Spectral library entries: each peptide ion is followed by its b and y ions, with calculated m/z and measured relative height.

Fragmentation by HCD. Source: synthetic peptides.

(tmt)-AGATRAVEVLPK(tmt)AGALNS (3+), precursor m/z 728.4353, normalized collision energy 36
106.050   0.02 [y1] / 220.093   0.23 [y2] / 301.207   0.22 [b1] / 333.177   0.06 [y3] / 343.711   0.38 [b5^2] /
358.229   0.06 [b2] / 379.230   0.10 [b6^2] / 404.214   0.01 [y4] / 428.764   0.11 [b7^2] / 429.266   0.17 [b3] /
461.235   0.01 [y5] / 493.285   1.00 [b8^2] / 493.795   0.46 [y8^2] / 530.314   0.11 [b4] / 532.273   0.03 [y6] /
542.819   0.54 [b9^2] / 550.337   0.02 [y9^2] / 599.361   0.76 [b10^2] / 599.871   0.40 [y10^2] / 647.888   0.05 [b11^2] /
686.415   0.02 [b5] / 826.517   0.11 [b12^2] / 827.496   0.03 [y14^2] / 856.520   0.03 [b7] / 862.035   0.07 [b13^2] /
889.530   0.08 [y7] / 890.546   0.17 [b14^2] / 913.539   0.01 [y16^2] / 926.064   0.15 [b15^2] / 942.049   0.10 [y17^2] /
982.607   0.07 [b16^2] / 985.563   0.13 [b8] / 986.583   0.64 [y8] / 1084.631   0.10 [b9] / 1099.667   0.10 [y9] /
1197.715   0.22 [b10] / 1198.736   0.16 [y10] / 1327.778   0.02 [y11]

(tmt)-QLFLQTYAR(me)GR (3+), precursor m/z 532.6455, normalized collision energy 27
120.081   0.32 [imm(F)] / 175.119   0.25 [y1] / 232.140   0.14 [y2] / 318.682   0.07 [y5^2] / 358.229   0.31 [b1] /
369.206   0.21 [y6^2] / 433.236   0.17 [y7^2] / 471.313   0.54 [b2] / 489.778   0.12 [y8^2] / 563.312   0.18 [y9^2] /
618.381   1.00 [b3] / 619.854   0.43 [y10^2] / 682.898   0.14 [b9^2] / 711.409   0.31 [b10^2] / 731.465   0.50 [b4] /
737.405   0.20 [y6] / 859.524   0.14 [b5]

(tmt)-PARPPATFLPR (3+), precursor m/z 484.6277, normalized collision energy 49
175.119   1.00 [y1] / 272.172   0.51 [y2] / 277.684   0.07 [b3^2] / 326.211   0.02 [b4^2] / 327.223   0.03 [b1] /
374.737   0.02 [b5^2] / 385.256   0.11 [y3] / 398.260   0.46 [b2] / 401.235   0.05 [y7^2] / 410.256   0.09 [b6^2] /
460.779   0.16 [b7^2] / 532.324   0.16 [y4] / 534.314   0.06 [b8^2] / 554.361   0.04 [b3] / 633.372   0.20 [y5] /
704.409   0.17 [y6] / 801.462   0.18 [y7] / 898.515   0.25 [y8]

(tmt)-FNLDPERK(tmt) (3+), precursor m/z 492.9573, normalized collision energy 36
266.692   0.06 [y2^2] / 376.276   0.05 [y1] / 377.239   0.03 [b1] / 379.740   1.00 [y4^2] / 491.282   0.07 [b2] /
604.366   0.06 [b3] / 719.393   0.40 [b4]